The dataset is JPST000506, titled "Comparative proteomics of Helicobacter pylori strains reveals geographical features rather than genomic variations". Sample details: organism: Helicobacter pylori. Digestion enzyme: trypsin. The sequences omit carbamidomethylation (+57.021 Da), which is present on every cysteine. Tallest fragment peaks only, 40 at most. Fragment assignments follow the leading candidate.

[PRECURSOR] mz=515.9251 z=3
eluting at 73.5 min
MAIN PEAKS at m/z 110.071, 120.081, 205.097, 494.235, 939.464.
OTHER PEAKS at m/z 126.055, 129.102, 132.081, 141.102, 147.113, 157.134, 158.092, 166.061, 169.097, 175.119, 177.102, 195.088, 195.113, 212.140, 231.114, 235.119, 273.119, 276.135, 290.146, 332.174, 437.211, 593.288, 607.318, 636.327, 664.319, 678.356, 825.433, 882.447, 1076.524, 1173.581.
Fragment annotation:
  175.119 y1
  290.146 y2
  437.211 y3
  494.235 y4
  607.318 y5
  678.356 y6
  825.433 y7
  882.447 y8
  1076.524 y10
  1173.581 y11
  205.097 b2
  276.135 b3
  664.319 b7
  158.092 y1-NH3
  273.119 y2-NH3
  177.102 a2
  636.327 a7
  141.102 internal-AP-CO
  169.097 internal-AP
  195.088 internal-HG
  195.113 internal-PP
  235.119 internal-PH
  332.174 internal-PPH
  110.071 immonium H
  120.081 immonium F
Candidate sequences:
  FGAPPHGGFAIGFDR (confident)
PTMs: none | Elemental formula: C73H100N20O18 | Precursor mass error: +0.7 ppm | Share of listed intensity explained: 88% | Backbone bonds with an ion: 12 of 14 | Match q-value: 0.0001 | Protein match: Aspartate--tRNA(Asp/Asn) ligase (aspS, P56459) | Location: 515-529 | Organism: Helicobacter pylori | Neutral mass: 1544.753 Da | Order not shown by the fragments: F1-G2, H6-G7